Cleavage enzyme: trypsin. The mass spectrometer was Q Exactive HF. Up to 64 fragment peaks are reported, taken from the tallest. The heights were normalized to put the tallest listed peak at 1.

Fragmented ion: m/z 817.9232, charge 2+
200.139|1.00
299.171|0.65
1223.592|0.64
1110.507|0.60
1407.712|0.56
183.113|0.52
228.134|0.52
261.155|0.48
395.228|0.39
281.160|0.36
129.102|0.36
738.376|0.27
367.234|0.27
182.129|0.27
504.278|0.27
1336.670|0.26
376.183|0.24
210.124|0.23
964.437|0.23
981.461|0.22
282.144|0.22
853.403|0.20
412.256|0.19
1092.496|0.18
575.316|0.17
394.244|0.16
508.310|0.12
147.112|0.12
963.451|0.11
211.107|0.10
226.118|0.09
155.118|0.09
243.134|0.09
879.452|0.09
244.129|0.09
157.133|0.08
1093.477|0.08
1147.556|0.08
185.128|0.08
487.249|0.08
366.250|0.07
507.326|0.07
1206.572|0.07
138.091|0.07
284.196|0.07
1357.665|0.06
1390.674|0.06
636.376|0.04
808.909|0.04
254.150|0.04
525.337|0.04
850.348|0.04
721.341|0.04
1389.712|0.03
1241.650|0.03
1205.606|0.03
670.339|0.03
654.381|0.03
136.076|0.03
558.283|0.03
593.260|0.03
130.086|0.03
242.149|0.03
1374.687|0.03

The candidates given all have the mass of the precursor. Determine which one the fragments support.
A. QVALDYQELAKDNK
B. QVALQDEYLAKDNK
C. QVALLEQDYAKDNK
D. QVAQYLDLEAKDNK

C (QVALLEQDYAKDNK). Matched b and y ions per candidate: 12 for A, 12 for B, 18 for C and 10 for D.

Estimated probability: 99%
Labelled peaks: 129.102 y(1)-H2O, 130.086 y(1)-NH3, 136.076 imm. Y, 147.112 y(1), 157.133 AL-CO internal, 185.128 AL internal, 200.139 a(2), 210.124 b(2)-H2O, 211.107 b(2)-NH3, 228.134 b(2), 243.134 LE internal, 244.129 y(2)-NH3, 261.155 y(2), 281.160 b(3)-H2O, 282.144 b(3)-NH3, 284.196 VAL internal, 299.171 b(3), 376.183 y(3), 394.244 b(4)-H2O, 395.228 b(4)-NH3, 412.256 b(4), 487.249 y(4)-NH3, 504.278 y(4), 507.326 b(5)-H2O, 508.310 b(5)-NH3, 525.337 b(5), 558.283 y(5)-NH3, 575.316 y(5), 636.376 b(6)-H2O, 654.381 b(6), 738.376 y(6), 808.909 p-H2O++, 853.403 y(7), 879.452 b(8)-H2O, 963.451 y(8)-H2O, 964.437 y(8)-NH3, 981.461 y(8), 1092.496 y(9)-H2O, 1093.477 y(9)-NH3, 1110.507 y(9), 1206.572 y(10)-NH3, 1223.592 y(10), 1241.650 b(11)-H2O, 1336.670 y(11), 1357.665 b(12)-NH3, 1374.687 b(12), 1389.712 y(12)-H2O, 1390.674 y(12)-NH3, 1407.712 y(12)